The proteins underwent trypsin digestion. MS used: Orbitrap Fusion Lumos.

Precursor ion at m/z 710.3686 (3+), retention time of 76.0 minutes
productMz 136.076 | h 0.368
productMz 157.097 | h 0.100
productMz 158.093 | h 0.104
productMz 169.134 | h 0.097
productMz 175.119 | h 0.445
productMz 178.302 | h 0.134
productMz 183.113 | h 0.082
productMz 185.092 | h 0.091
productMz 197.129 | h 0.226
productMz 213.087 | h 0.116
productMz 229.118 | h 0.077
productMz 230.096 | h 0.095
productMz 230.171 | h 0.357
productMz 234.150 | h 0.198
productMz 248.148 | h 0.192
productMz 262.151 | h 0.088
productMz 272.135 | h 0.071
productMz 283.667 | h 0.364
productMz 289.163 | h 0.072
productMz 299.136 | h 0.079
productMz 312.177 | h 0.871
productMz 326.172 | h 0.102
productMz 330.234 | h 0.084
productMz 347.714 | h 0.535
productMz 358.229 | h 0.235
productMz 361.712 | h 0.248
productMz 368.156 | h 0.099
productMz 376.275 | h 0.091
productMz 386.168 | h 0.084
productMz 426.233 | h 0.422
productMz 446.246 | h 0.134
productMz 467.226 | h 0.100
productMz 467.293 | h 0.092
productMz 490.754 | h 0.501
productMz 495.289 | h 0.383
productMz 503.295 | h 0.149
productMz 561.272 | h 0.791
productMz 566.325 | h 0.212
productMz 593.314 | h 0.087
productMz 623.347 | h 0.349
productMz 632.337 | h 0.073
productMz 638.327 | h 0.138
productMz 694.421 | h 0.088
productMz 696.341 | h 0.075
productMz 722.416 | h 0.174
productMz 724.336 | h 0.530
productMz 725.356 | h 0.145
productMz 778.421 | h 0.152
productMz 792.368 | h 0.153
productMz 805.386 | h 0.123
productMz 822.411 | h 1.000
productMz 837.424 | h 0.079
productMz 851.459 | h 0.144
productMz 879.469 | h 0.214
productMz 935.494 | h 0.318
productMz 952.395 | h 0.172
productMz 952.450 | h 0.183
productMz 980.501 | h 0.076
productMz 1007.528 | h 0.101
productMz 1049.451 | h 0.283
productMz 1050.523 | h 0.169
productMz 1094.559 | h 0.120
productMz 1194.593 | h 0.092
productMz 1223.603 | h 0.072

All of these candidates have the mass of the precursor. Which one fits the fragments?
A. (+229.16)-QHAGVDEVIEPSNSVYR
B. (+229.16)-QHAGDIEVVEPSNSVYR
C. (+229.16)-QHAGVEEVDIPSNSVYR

It's C: (+229.16)-QHAGVEEVDIPSNSVYR. Counting the matched b and y ions gives 13 for A, 16 for B and 20 for C.

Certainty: 99%
Peak identities: imm Y = 136.08 | int(GV) = 157.10 | y1-NH3 = 158.09 | y1 = 175.12 | int(PS) = 185.09 | int(VE) = 229.12 | intact tag = 230.17 | b2++ = 248.15 | b3++ = 283.67 | int(PSN) = 299.14 | b4++ = 312.18 | int(DIP) = 326.17 | a1 = 330.23 | b1 = 358.23 | b5++ = 361.71 | int(PSNS) = 386.17 | b6++ = 426.23 | a2 = 467.29 | b7++ = 490.75 | b2 = 495.29 | b3 = 566.33 | b4 = 623.35 | y5 = 638.33 | a5 = 694.42 | b5 = 722.42 | y6 = 725.36 | y7-NH3 = 805.39 | y7 = 822.41 | b6 = 851.46 | y8 = 935.49 | b7 = 980.50 | y9 = 1050.52 | b9 = 1194.59
Likely interfering peptide: (+229.16)-TDDYLDQPC(+57.02)C(+57.02)ETINR, 3+, precursor 710.32. Ions: y2 = 289.16 | b2 = 446.25 | y4 = 503.30 | b3 = 561.27 | y5 = 632.34 | b4 = 724.34 | y6 = 792.37 | b5 = 837.42 | y7 = 952.40 | b6 = 952.45 | y8 = 1049.45